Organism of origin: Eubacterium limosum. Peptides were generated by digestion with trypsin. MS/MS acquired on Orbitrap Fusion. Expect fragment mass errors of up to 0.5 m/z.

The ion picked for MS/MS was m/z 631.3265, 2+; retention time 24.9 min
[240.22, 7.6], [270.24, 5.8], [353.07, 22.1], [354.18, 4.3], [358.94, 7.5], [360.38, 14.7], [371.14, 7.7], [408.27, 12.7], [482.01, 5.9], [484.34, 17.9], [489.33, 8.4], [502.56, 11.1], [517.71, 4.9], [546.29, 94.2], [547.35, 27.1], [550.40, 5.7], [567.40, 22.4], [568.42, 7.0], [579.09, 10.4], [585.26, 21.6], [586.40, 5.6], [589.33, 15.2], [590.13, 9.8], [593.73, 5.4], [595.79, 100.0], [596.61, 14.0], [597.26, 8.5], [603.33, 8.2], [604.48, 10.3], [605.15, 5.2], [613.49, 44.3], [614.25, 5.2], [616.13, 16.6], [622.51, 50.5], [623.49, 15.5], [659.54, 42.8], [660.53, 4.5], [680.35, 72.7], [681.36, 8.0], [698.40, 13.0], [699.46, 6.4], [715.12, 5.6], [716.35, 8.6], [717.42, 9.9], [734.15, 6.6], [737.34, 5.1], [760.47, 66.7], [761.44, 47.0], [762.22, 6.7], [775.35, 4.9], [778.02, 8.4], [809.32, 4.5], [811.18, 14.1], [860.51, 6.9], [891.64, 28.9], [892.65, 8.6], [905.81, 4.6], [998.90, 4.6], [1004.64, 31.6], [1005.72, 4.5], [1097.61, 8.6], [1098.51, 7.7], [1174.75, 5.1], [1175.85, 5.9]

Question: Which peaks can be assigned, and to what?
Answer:
y3 +NVK	360.38
y4 +E	489.33
y5 +G	546.29
y6 +I	659.54
y7 +T	760.47
y8 +M	891.64
y9 +I	1004.64
b5	603.33
b2-18	240.22
b4-18	484.34
b6-18	698.40
b10-18	1097.61
precursor-18^2	622.51
y5 iso1	547.35
y6 iso1	660.53
y8 iso1	892.65
y9 iso1	1005.72

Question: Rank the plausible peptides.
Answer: EQIMTIGENVK (0.99)

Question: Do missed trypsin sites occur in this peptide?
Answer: Zero.

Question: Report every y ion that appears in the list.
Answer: y3, y4, y5, y6, y7, y8 and y9.